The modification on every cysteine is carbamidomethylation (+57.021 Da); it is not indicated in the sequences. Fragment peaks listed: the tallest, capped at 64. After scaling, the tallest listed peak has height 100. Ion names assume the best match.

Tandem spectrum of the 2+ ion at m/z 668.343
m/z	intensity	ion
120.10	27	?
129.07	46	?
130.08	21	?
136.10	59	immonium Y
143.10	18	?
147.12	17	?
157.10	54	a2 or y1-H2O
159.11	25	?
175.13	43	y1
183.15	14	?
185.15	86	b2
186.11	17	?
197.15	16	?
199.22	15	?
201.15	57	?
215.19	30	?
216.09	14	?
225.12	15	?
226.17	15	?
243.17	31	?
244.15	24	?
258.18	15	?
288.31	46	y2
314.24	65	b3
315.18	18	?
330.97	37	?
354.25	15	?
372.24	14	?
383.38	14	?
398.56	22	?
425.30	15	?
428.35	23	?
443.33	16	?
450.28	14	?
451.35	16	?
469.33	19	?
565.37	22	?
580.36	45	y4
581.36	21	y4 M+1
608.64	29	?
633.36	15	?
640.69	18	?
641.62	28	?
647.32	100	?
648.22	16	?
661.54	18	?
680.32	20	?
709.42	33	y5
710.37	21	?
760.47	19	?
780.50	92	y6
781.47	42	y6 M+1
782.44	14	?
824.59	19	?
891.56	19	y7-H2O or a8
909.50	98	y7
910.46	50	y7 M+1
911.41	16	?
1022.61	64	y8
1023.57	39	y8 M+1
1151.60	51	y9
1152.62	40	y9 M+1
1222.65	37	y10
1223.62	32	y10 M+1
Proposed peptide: IAELEAEYEIR [confident, 99%]
Modified residues: none
Calculated mass: 1334.6718 Da
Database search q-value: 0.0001
Protein match: Uncharacterized protein (A0A913WWE5)
Location: 2514-2524
Measured neutral mass: 1334.671 Da
Residues the ladder does not order: Y8-E9

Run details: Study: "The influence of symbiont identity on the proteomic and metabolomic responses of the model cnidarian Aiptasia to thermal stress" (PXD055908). Biological source: Exaiptasia diaphana. The sample: material: host tissue fraction (symbionts removed). Protease for the digest: trypsin. Fragmentation was carried out by HCD, with Orbitrap Fusion Lumos as the instrument. Low-resolution MS/MS; allow 0.5 m/z on fragment masses.